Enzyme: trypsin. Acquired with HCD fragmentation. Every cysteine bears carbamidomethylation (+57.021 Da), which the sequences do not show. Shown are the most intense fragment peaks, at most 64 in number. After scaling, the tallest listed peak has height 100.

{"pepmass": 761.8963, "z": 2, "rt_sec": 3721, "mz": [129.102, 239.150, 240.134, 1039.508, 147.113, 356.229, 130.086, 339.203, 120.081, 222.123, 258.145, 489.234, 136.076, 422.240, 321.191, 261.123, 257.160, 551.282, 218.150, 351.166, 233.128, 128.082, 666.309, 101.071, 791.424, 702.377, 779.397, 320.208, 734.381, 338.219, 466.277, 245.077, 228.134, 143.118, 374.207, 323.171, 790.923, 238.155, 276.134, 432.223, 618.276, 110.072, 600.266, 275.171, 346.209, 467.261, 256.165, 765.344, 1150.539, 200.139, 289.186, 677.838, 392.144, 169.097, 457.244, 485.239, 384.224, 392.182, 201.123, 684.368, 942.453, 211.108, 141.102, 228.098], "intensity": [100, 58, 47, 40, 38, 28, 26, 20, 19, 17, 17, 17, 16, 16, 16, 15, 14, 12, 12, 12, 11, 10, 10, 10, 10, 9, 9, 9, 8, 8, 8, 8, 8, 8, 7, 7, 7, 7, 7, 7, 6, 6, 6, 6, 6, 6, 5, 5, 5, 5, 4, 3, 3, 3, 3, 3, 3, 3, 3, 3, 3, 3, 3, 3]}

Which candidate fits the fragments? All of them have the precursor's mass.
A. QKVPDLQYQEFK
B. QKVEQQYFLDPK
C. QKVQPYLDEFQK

Best fit: C

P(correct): 99%
Assigned peaks:
101.071 a1
120.081 F immonium
129.102 y1-H2O
130.086 y1-NH3
136.076 Y immonium
147.113 y1
200.139 VQ-CO internal
228.134 VQ internal
233.128 PY-CO internal
239.150 b2-H2O
240.134 b2-NH3
245.077 DE internal
257.160 b2
258.145 y2-NH3
261.123 PY internal
275.171 y2
276.134 FQ internal
338.219 b3-H2O
339.203 b3-NH3
356.229 b3
374.207 PYL internal
392.144 DEF internal
392.182 YLD internal
422.240 y3
466.277 b4-H2O
467.261 b4-NH3
489.234 PYLD internal
551.282 y4
618.276 PYLDE internal
666.309 y5
765.344 PYLDEF internal
779.397 y6
942.453 y7
1039.508 y8
1150.539 y9-NH3